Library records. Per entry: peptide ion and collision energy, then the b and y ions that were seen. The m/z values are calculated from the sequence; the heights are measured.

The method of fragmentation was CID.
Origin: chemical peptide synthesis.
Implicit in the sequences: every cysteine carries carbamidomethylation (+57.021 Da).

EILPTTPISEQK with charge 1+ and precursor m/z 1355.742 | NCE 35
404.214;0.3 y3,
453.271;0.5 b4,
491.246;8.4 y4,
554.318;1.0 b5,
604.330;0.8 y5,
655.366;2.3 b6,
701.383;59.6 y6,
752.419;0.9 b7,
802.430;13.9 y7,
865.503;2.4 b8,
903.478;2.2 y8,
952.535;1.7 b9,
1000.531;100.0 y9,
1081.578;4.4 b10,
1113.615;38.9 y10,
1209.636;4.4 b11,
1226.699;6.6 y11

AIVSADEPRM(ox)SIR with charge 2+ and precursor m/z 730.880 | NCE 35
284.197;7.7 b3,
288.203;5.8 y2,
371.229;3.3 b4,
375.235;8.8 y3,
388.216;60.2 y6 2+,
442.266;8.0 b5,
452.737;100.0 y7 2+,
470.248;8.9 b9 2+,
510.251;11.6 y8 2+,
522.270;5.9 y4,
543.766;2.3 b10 2+,
545.769;5.9 y9 2+,
557.293;27.8 b6,
587.282;9.4 b11 2+,
589.285;9.1 y10 2+,
638.819;9.5 y11 2+,
643.824;5.3 b12 2+,
678.372;19.2 y5,
686.336;34.9 b7,
695.361;13.6 y12 2+,
775.424;46.4 y6,
783.388;2.8 b8,
904.467;22.1 y7,
939.489;11.0 b9,
1019.494;3.0 y8,
1086.525;3.6 b10,
1173.557;4.1 b11,
1177.563;2.7 y10,
1276.631;0.8 y11,
1286.641;20.1 b12

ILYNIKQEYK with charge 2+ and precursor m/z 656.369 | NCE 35
227.175;9.8 b2,
310.176;27.4 y2,
373.234;0.7 b6 2+,
390.239;3.2 b3,
439.219;19.8 y3,
461.753;8.3 y7 2+,
504.282;11.6 b4,
543.285;100.0 y8 2+,
567.277;20.5 y4,
599.827;21.0 y9 2+,
617.366;14.3 b5,
695.372;29.7 y5,
745.461;1.3 b6,
808.456;19.1 y6,
873.519;2.9 b7,
922.499;25.9 y7,
1002.562;45.3 b8,
1085.563;34.4 y8,
1165.625;8.3 b9,
1198.647;1.5 y9

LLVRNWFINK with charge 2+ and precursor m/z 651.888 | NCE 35
227.175;4.8 b2,
261.156;25.7 y2,
326.244;3.3 b3,
354.197;0.7 y5 2+,
374.240;11.3 y3,
465.271;7.6 b7 2+,
482.345;5.3 b4,
489.269;7.0 y7 2+,
521.308;17.3 y4,
538.804;15.9 y8 2+,
578.835;7.6 b9 2+,
595.346;15.4 y9 2+,
596.388;14.8 b5,
707.388;2.4 y5,
782.467;20.3 b6,
821.430;8.8 y6,
929.536;56.1 b7,
977.532;3.6 y7,
1042.620;100.0 b8,
1076.600;5.5 y8,
1156.663;26.0 b9

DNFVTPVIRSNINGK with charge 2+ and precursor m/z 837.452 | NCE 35
230.077;0.1 b2,
318.177;4.0 y3,
377.146;21.0 b3,
394.722;0.9 y7 2+,
431.261;5.4 y4,
451.264;1.4 y8 2+,
476.214;7.9 b4,
545.304;1.6 y5,
549.325;12.0 y10 2+,
565.304;1.8 b10 2+,
577.262;9.0 b5,
599.849;12.9 y11 2+,
622.325;0.4 b11 2+,
632.336;5.0 y6,
649.383;12.8 y12 2+,
674.314;2.7 b6,
722.917;14.7 y13 2+,
735.889;0.9 b13 2+,
764.399;2.7 b14 2+,
773.383;15.1 b7,
779.939;57.7 y14 2+,
788.437;17.2 y7,
886.467;2.6 b8,
901.521;8.8 y8,
1000.590;2.5 y9,
1042.568;5.1 b9,
1097.643;100.0 y10,
1129.600;2.2 b10,
1198.690;59.9 y11,
1243.643;3.7 b11,
1297.759;8.5 y12,
1356.727;8.2 b12,
1444.827;1.0 y13,
1470.770;7.3 b13,
1527.791;4.3 b14

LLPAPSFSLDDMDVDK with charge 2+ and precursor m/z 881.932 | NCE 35
262.140;0.1 y2,
324.228;0.2 b3,
361.208;0.4 y3,
395.265;1.1 b4,
476.235;0.3 y4,
492.318;0.1 b5,
519.226;0.1 y9 2+,
579.350;0.1 b6,
607.276;0.8 y5,
636.277;0.1 y11 2+,
684.803;11.6 y12 2+,
720.322;0.4 y13 2+,
722.303;0.8 y6,
726.419;0.7 b7,
768.848;100.0 y14 2+,
813.451;0.3 b8,
825.390;1.3 y15 2+,
837.329;0.8 y7,
926.535;0.2 b9,
950.414;0.7 y8,
1037.446;1.7 y9,
1041.562;0.3 b10,
1156.589;0.4 b11,
1184.514;0.6 y10,
1271.546;0.4 y11,
1287.629;0.2 b12,
1368.599;11.7 y12,
1402.656;0.3 b13,
1439.636;0.7 y13,
1501.724;0.2 b14,
1536.689;3.8 y14,
1616.751;0.3 b15

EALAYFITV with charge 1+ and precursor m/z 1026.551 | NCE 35
314.171;1.0 b3,
332.218;0.5 y3,
385.208;1.1 b4,
479.286;2.6 y4,
548.271;9.1 b5,
642.350;5.0 y5,
695.340;59.9 b6,
713.387;2.5 y6,
808.424;100.0 b7,
826.471;3.2 y7,
909.472;51.0 b8

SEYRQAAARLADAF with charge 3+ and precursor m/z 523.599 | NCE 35
166.086;5.4 y1,
217.082;1.2 b2,
237.123;1.6 y2,
268.627;0.1 b4 2+,
332.656;0.4 b5 2+,
346.690;0.1 y6 2+,
352.150;4.4 y3,
368.175;2.1 b6 2+,
380.145;0.1 b3,
382.208;0.1 y7 2+,
403.693;3.4 b7 2+,
417.727;0.4 y8 2+,
423.187;0.4 y4,
439.212;1.1 b8 2+,
453.246;0.6 y9 2+,
517.262;0.3 b9 2+,
517.275;0.3 y10 2+,
536.246;0.6 b4,
536.271;0.6 y5,
573.804;1.9 b10 2+,
595.325;0.3 y11 2+,
609.323;26.0 b11 2+,
664.305;0.7 b5,
666.836;15.0 b12 2+,
676.857;3.8 y12 2+,
692.373;1.3 y6,
702.355;100.0 b13 2+,
735.342;0.5 b6,
741.378;0.1 y13 2+,
763.410;1.8 y7,
806.379;0.2 b7,
834.447;1.0 y8,
877.416;0.1 b8,
905.484;0.1 y9,
1033.517;0.1 b9,
1033.542;0.1 y10